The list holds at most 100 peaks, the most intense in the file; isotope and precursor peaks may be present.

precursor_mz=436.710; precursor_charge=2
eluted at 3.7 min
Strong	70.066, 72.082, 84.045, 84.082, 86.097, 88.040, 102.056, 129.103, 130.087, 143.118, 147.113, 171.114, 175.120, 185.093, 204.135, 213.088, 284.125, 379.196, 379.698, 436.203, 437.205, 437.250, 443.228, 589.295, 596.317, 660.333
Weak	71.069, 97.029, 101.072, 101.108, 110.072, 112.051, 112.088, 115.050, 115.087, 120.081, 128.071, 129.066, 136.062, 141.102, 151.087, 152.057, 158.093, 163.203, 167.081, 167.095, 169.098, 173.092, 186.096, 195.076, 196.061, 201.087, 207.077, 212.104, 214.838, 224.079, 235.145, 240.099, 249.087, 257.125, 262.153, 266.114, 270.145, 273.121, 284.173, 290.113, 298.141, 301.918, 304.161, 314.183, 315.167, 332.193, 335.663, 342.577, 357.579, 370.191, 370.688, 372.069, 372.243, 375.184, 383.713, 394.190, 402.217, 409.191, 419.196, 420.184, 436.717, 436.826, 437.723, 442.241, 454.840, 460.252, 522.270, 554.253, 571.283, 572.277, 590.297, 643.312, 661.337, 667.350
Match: DPAEQQGK - firm, 99%
Modified residues: none
Formula: C35H57N11O15
Calculated mass: 871.4036 Da
Precursor neutral mass: 871.405 Da
Order taken from the database: none
Peak assignments:
70.066 → Imm-P
71.069 → Imm-P isotope
84.045 → Imm-E-H2O
84.082 → Imm-K-NH3
88.040 → a(1)
101.072 → Imm-Q
101.108 → Imm-K
102.056 → Imm-E
129.103 → y(1)-H2O
130.087 → y(1)-NH3
141.102 → int PA-CO
147.113 → y(1)
169.098 → int PA
173.092 → int AE-CO
185.093 → a(2)
186.096 → a(2) isotope
195.076 → b(2)-H2O
201.087 → int AE
204.135 → y(2)
213.088 → b(2)
257.125 → int QQ
266.114 → b(3)-H2O
284.125 → b(3)
298.141 → int PAE
314.183 → y(3)-H2O
315.167 → y(3)-NH3
332.193 → y(3)
370.191 → y(7)-H2O++
379.196 → y(7)++
379.698 → y(7)++ isotope
442.241 → y(4)-H2O
443.228 → y(4)-NH3
460.252 → y(4)
571.283 → y(5)-H2O
589.295 → y(5)
590.297 → y(5) isotope
643.312 → y(6)-NH3
660.333 → y(6)
661.337 → y(6) isotope

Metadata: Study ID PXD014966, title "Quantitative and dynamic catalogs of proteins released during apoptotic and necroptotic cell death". Taxon: Homo sapiens. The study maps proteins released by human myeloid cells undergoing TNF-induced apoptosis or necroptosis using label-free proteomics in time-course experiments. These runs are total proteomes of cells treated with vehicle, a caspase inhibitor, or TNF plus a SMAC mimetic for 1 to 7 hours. Recorded for this sample: time: 1 h; method: label-free. Cleaved with trypsin. Tandem mass spectra were obtained by HCD.